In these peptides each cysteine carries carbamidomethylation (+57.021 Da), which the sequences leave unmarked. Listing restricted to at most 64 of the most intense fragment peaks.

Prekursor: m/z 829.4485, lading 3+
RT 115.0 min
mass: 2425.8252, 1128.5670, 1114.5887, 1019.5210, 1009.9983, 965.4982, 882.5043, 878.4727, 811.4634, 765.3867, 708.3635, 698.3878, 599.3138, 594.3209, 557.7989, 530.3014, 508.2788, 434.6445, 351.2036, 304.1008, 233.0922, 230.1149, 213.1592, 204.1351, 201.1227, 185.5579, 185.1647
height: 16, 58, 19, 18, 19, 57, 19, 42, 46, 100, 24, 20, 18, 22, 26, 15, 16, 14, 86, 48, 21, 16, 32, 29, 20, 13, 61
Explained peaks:
- a2, 185.1647
- internal VT, 201.1227
- y2, 204.1351
- b2, 213.1592
- internal TGA, 230.1149
- y3, 351.2036
- y6, 594.3209
- b8, 698.3878
- y7, 708.3635
- y8, 765.3867
- b9, 811.4634
- y9, 878.4727
- b10, 882.5043
- y10, 965.4982
- b12-H2O, 1114.5887
- y11, 1128.5670
Rank 1: LVTGAAGQIAYSLLYSIGNGSVFGK
Certainty: very strong
Other possibilities: none
Modifications: none
Elemental formula: C114H180N28O34
Calculated monoisotopic mass: 2485.3217 Da
Intensity explained: 75%
Cleavages seen: 12 of 24
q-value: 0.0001
Protein: Malate dehydrogenase, cytoplasmic (MDH1, P40925)
Cleavage: one end was not made by the enzyme
Residues whose order the peaks leave open: L1-V2, T3-Q8, Y11-L14, G20-V22, G24-K25

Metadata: Sample from Homo sapiens. Sample details: strain: SGBS; material: differentiating adipocytes (cells); treatment: adipogenic differentiation; extract: acetyl-lysine immunoaffinity enriched peptides. The proteins had been digested by trypsin. The peptides were measured on Q Exactive HF.